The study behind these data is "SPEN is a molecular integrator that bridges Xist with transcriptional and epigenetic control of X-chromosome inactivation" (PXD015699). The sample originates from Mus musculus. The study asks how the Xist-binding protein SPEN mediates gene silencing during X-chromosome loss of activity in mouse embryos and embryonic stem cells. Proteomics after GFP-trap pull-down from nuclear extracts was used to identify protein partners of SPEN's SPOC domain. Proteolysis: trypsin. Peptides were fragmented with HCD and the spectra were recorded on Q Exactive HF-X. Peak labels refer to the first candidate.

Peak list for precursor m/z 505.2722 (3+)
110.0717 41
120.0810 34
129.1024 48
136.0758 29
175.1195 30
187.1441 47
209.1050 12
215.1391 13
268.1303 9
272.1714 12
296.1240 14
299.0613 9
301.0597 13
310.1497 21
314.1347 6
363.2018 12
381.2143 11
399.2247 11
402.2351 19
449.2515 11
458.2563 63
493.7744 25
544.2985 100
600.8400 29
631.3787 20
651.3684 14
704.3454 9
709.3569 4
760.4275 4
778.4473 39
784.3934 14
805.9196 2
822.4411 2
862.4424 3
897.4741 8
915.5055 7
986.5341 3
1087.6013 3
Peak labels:
immonium H 110.0717
immonium F 120.0810
y1-H2O 129.1024
int TI-CO 187.1441
int AH 209.1050
int TI 215.1391
b3-H2O 296.1240
int TAH 310.1497
b3 314.1347
y7-NH3 2+ 381.2143
y4 402.2351
y8-H2O 2+ 449.2515
y8 2+ 458.2563
y9 2+ 493.7744
y10 2+ 544.2985
y11 2+ 600.8400
y6 631.3787
y12 2+ 651.3684
y7 778.4473
y8 915.5055
y9 986.5341
Proposed sequence: [Gln->pyro-Glu]-QTTITAHFTKGPTK (high, 99%)
Modified residues: cyclisation to pyroglutamate on the N-terminus | Elemental formula: C68H108N18O21 | Monoisotopic mass: 1512.7936 Da | Intensity explained: 77% | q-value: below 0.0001 | Precursor neutral mass: 1512.795 Da